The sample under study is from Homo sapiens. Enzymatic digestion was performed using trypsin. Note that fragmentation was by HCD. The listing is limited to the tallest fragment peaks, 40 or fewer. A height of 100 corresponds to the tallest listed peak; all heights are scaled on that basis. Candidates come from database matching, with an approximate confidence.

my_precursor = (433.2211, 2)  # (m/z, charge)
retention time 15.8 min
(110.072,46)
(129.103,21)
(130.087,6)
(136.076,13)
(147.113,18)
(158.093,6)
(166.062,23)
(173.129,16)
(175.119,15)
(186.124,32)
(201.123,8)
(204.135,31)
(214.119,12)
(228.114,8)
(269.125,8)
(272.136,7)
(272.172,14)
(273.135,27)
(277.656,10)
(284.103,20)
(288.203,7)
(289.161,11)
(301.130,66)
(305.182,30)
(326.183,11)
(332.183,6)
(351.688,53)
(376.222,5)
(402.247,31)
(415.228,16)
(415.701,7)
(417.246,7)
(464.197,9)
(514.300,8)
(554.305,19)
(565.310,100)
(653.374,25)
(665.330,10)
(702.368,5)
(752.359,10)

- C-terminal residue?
  Arginine, symbol R.

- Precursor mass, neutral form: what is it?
  Neutral mass = 2 × (m/z − 1.00728) = 864.428 Da.

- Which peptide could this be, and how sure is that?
  #1 YHYLGGR (firm)

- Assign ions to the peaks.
  565.310 y5, 301.130 b2, 351.688 y6^2, 110.072 imm. H, 402.247 y4, 273.135 a2, 175.119 y1, 136.076 imm. Y, 289.161 y3, 464.197 b3, 272.136 y3-NH3, 158.093 y1-NH3, 702.368 y6

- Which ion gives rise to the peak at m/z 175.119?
  That's y1 at m/z 175.119, in other words the last residue (R), charge 1+.

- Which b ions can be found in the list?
  b2 and b3.

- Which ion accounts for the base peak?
  m/z 565.310 is labelled y5, which refers to the last 5 residues (YLGGR), charge 1+.